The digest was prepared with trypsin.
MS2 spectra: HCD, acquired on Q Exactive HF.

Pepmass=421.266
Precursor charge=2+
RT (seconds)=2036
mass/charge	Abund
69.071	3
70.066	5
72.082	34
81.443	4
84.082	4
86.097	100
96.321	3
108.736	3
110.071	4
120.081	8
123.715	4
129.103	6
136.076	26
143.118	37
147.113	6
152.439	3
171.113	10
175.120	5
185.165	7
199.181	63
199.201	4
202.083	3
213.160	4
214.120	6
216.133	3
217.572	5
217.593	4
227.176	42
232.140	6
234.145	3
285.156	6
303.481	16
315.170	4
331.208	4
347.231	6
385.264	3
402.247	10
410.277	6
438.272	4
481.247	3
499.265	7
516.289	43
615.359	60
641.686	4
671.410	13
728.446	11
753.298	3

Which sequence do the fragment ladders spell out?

A neutral mass of 840.517 Da follows from the precursor at m/z 421.266 with charge 2+.

y ladder from the C-terminus, baseline water + proton = 19.018:
y1 175.120: +156.102 = R
y2 232.140: +57.020 = G
y3 331.208: +99.068 = V
y4 402.247: +71.039 = A
y5 516.289: +114.042 = N
y6 615.359: +99.070 = V
y7 728.446: +113.087 = L/I
What remains between the final y ion and the whole peptide (MH+)? 113.08 = L/I

The peptide in the match is ILVNAVGR, at 840.518 Da by calculation. The masses do not tell L from I, so that choice is not read from the ladders.

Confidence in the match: 99%
Peak assignments:
| m/z | ion |
|---|---|
| 86.097 | L/I immonium |
| 199.181 | a_2 |
| 615.359 | y_6 |
| 516.289 | y_5 |
| 227.176 | b_2 |
| 143.118 | internal AV-28 |
| 72.082 | V immonium |
| 728.446 | y_7 |
| 402.247 | y_4 |
| 171.113 | internal AV |
| 185.165 | internal LV-28 |
| 499.265 | y_5-17 |
| 214.120 | internal VN |
| 285.156 | internal VNA |
| 232.140 | y_2 |
| 175.120 | y_1 |
| 213.160 | internal LV |
| 331.208 | y_3 |